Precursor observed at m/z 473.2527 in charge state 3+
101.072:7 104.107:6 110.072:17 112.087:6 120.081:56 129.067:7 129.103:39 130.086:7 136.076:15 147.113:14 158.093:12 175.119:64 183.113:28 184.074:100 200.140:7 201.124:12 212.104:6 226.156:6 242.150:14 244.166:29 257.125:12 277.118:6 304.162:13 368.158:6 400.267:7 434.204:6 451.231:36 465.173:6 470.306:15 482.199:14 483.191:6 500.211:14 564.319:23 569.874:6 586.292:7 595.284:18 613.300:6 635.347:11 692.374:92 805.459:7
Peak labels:
101.072  imm. Q
112.087  imm. R-NH3
120.081  imm. F
129.067  GA internal
158.093  y1-NH3
175.119  y1
242.150  LGA internal
257.125  GAQ internal
277.118  FE internal
304.162  y2
368.158  b4-H2O
434.204  y3-NH3
451.231  y3
482.199  b5-H2O
500.211  b5
564.319  y4
595.284  b6-H2O
613.300  b6
635.347  y5
692.374  y6
805.459  y7
Possible peptides:
  EGAQNLLGALFER (confidence 99%)
Molecular formula: C62H100N18O20
Precursor error: +0.1 ppm
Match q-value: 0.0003
Protein: Elongation factor 3 (NCU09903, Q7S0E4)
Protein positions: 79-91

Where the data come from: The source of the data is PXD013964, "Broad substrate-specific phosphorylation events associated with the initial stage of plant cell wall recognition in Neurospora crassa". In terms of species, the sample is from Neurospora crassa. Conditions of this sample: strain: FGSC 2489; genotype: wild type; medium: Vogel's salts, pre-grown on 2% sucrose; treatment: D-xylose; dose: 2 mM; time: 2 minute. Protein digestion was performed with trypsin. The measurements were made on Q Exactive.